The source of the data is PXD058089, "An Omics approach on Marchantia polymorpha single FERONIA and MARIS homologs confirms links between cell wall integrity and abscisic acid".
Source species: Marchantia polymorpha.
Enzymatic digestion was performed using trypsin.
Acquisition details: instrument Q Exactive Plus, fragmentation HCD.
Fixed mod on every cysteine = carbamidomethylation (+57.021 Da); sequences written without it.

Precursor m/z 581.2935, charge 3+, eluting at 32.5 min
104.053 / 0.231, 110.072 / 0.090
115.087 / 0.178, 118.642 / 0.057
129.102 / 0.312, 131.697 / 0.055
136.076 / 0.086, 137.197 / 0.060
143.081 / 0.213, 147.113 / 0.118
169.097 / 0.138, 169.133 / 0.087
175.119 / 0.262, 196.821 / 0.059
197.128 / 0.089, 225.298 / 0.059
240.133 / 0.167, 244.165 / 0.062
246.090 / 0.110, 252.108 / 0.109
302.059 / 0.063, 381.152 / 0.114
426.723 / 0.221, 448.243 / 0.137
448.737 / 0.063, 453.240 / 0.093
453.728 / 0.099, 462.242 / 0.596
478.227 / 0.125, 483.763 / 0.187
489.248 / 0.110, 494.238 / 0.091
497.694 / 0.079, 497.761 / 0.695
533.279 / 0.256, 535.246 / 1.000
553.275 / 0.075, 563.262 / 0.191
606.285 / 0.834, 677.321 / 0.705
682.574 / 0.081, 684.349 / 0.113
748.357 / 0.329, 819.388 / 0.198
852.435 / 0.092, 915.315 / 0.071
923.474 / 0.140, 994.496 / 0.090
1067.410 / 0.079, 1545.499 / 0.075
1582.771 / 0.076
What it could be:
#1 MNGGKPVPAAAAAAGSSER: 99%
Modifications: none | Theoretical neutral mass: 1740.8577 Da | Precursor mass error: +0.5 ppm | Bonds covered: 10 of 18 | Organism: Marchantia polymorpha | Order taken from the database: M1-N2, G3-V7, P8-A9, S16-E18
Assigned peaks: y1 175.119 | y4 478.227 | y5 535.246 | y6 606.285 | y7 677.321 | y8 748.357 | y9 819.388 | b2 246.090 | b7 684.349 | b9 852.435 | b9++ 426.723 | b10 923.474 | b10++ 462.242 | b11++ 497.761 | b12++ 533.279 | b10-H2O++ 453.240 | b10-NH3++ 453.728 | b11-NH3++ 489.248 | internal AA-CO 115.087 | internal AA 143.081 | internal PA 169.097 | internal PV-CO 169.133 | internal PV 197.128 | internal PAA 240.133 | immonium M 104.053